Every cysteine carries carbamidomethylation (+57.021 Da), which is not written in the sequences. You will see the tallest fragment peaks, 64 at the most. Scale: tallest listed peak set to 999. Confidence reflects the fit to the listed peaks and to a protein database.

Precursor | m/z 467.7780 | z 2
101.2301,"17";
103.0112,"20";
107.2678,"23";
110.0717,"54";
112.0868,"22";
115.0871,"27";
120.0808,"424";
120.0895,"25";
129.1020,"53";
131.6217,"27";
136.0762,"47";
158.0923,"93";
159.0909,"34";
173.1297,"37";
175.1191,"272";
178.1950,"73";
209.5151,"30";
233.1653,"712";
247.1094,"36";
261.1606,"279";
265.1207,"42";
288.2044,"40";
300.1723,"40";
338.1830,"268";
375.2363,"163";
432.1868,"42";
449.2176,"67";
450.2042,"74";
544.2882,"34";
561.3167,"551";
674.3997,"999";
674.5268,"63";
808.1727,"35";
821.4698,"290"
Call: LFLWSLR
Chance of being right: 85%
Alternatives: IFLWSLR 15%
These differ only by I and L, which have the same mass.
PTMs: none
Formula: C47H71N11O9
Monoisotopic mass: 933.5436 Da
Mass error: -2.3 ppm
Bond coverage: 6 of 6
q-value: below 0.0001
Order taken from the database: none
Marked peaks under the best match: y1 = 175.1191 | y2 = 288.2044 | y3 = 375.2363 | y4 = 561.3167 | y5 = 674.3997 | y6 = 821.4698 | b2 = 261.1606 | y1-NH3 = 158.0923 | y4-NH3 = 544.2882 | a2 = 233.1653 | LW internal = 300.1723 | imm. R-NH3 = 112.0868 | imm. F = 120.0808 | imm. W = 159.0909

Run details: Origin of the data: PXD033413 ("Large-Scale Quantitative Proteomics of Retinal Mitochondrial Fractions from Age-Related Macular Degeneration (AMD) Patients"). The sample derives from Homo sapiens. Sample details: material: retinal pigment epithelium, organelle-enriched fraction; clinical group: early AMD (Minnesota Grading System stage 2). Proteolytic enzyme: trypsin. The mass spectrometer was Orbitrap Fusion Lumos.